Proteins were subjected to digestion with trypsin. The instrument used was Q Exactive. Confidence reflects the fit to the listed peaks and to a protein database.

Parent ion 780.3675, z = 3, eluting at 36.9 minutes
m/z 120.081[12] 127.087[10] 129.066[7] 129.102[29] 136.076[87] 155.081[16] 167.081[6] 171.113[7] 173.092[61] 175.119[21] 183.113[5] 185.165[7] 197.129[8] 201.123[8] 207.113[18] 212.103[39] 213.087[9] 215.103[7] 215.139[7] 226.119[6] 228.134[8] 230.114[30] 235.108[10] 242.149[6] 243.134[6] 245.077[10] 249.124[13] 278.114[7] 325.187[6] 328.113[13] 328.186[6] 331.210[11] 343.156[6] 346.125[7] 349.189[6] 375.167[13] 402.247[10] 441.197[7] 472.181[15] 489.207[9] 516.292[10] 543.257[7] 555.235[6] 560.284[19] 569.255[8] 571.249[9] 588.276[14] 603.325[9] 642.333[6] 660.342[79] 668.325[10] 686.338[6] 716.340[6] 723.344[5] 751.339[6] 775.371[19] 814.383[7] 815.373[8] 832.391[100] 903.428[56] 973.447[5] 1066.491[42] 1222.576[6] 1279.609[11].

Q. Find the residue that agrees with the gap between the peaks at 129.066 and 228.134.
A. A gap of 99.068 fits valine (V), residue mass 99.068.

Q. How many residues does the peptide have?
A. The peptide is 24 residues long.

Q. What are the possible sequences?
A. GAVDETLPNYGGVYAGDGSNAGVR
ID confidence: near certain
Close rivals: none

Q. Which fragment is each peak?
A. [(129.066, "b2"), (136.076, "Imm-Y"), (171.113, "internal AV"), (175.119, "y1"), (197.129, "internal TL-H2O"), (207.113, "internal YA-CO"), (212.103, "internal PN"), (215.103, "internal VD"), (215.139, "internal TL"), (228.134, "b3"), (235.108, "internal YA"), (245.077, "internal DE"), (278.114, "internal NY"), (325.187, "internal LPN"), (328.113, "internal DET-H2O"), (331.210, "y3"), (346.125, "internal DET"), (375.167, "internal PNY"), (402.247, "y4"), (489.207, "internal PNYGG"), (516.292, "y5"), (588.276, "internal PNYGGV"), (603.325, "y6"), (642.333, "y7-H2O"), (660.342, "y7"), (668.325, "b7-H2O"), (686.338, "b7"), (775.371, "y8"), (814.383, "y9-H2O"), (832.391, "y9"), (903.428, "y10"), (1066.491, "y11"), (1222.576, "y13"), (1279.609, "y14")]

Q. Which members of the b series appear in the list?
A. b2, b3 and b7.

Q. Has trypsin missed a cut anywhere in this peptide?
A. Count: 0.

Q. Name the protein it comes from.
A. Pyruvate decarboxylase (AA0117_g951, A0A4Q4NXV5, Alternaria alternata), residues 259 to 282; it is shared, with other genes numbering 1.